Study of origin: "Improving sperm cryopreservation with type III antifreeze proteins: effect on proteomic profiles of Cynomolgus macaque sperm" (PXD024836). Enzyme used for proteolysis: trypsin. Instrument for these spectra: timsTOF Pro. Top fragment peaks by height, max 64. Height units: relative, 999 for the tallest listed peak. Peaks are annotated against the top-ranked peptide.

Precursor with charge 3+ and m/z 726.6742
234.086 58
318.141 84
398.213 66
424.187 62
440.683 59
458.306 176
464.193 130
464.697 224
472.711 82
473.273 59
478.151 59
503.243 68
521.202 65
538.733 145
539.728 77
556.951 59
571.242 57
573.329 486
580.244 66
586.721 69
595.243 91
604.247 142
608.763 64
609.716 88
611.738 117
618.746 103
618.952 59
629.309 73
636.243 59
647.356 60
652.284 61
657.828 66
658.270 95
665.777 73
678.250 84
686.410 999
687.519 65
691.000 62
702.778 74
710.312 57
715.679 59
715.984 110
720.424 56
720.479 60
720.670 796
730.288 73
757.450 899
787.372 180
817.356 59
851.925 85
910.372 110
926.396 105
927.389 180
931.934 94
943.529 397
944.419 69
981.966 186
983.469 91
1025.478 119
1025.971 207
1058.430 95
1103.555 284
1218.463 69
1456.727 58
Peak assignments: y4 458.31 | y5 573.33 | y6 686.41 | y7 757.45 | y8 943.53 | y9 1103.56 | y13(2+) 787.37 | y16(2+) 981.97 | y17(2+) 1025.48 | b8 944.42 | b8(2+) 472.71 | b8-H2O 926.40 | b8-NH3 927.39 | b8-NH3(2+) 464.19 | b9-NH3 1058.43 | b10-NH3 1218.46 | b11-NH3(2+) 702.78 | parent-H2O(3+) 720.67 | internal MC[Carbamidomethyl]W 478.15 | y17(2+) 13C 1025.97
Putative peptide: QSTC[Carbamidomethyl]KPNQMC[Carbamidomethyl]WALDGLLR
Posterior probability: 99%
Other candidates: none
Modifications: carbamidomethylation on C4 and carbamidomethylation on C10
Precursor mass error: -7.9 ppm
Intensity explained: 62%
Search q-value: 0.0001
Peptide ends: one end was not made by the enzyme
Order taken from the database: T3-K5, P6-Q8, G15-R18